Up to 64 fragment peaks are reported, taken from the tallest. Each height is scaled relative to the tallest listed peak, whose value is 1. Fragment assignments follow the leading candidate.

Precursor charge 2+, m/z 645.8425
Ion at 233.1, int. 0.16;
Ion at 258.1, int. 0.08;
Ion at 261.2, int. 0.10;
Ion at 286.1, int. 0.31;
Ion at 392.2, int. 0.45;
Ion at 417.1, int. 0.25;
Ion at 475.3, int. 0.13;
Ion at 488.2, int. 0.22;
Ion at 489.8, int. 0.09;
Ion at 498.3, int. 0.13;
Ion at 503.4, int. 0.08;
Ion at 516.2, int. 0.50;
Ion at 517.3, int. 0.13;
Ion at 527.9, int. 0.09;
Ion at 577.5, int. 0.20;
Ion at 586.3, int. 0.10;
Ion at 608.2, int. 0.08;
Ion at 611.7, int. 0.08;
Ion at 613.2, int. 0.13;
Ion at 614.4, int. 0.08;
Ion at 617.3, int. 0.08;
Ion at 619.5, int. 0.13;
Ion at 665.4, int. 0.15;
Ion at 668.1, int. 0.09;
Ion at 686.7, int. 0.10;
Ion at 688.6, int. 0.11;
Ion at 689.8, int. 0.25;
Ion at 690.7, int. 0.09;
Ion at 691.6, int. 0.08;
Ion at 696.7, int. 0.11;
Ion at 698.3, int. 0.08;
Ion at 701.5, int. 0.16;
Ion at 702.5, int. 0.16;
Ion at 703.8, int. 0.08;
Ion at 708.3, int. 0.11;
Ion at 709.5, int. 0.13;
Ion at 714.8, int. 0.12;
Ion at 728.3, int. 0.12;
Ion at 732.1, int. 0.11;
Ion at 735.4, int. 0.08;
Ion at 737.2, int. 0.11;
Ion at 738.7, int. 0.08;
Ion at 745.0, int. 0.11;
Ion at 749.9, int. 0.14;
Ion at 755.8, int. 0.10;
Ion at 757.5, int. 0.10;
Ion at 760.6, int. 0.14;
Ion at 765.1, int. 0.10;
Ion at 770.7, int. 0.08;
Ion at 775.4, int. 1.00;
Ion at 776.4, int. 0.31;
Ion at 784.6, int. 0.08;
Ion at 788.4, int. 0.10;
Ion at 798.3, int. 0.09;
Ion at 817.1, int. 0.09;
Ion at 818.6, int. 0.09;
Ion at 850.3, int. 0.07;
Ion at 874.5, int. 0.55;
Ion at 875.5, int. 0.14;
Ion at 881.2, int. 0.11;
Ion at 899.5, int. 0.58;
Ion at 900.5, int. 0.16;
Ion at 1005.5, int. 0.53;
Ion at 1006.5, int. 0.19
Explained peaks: 775.4 [y7+], 899.5 [b9+], 874.5 [y8+], 1005.5 [y9+], 516.2 [b5+], 392.2 [y3+], 286.1 [b3+], 776.4 [y7+ M+1], 417.1 [b4+], 488.2 [a5+], 1006.5 [y9+ M+1], 900.5 [b9+ M+1], 875.5 [y8+ M+1], 517.3 [b5+ M+1], 798.3 [b8+], 258.1 [a3+], 503.4 [y9++]
Sequence: DGIMVKPGTPYL [confident, 98%]
Formula: C59H95N13O17S; Calculated monoisotopic mass: 1289.6690 Da; Error: +1.2 ppm; Matched intensity: 52%; From protein: Delta-aminolevulinic acid dehydratase (hem2, P78974); Residues: 247-258; Taxon: Schizosaccharomyces pombe

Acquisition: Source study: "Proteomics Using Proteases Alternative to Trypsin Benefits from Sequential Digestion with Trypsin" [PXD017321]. Sample organism: Schizosaccharomyces pombe OY26. Sample details: strain: oy26; material: whole cell lysate; extract: in-gel digest with AspN. Protein cleavage by Asp-N. Instrument used: LTQ Orbitrap Elite. Fragmentation used: CID. Fragment tolerance: 0.5 m/z.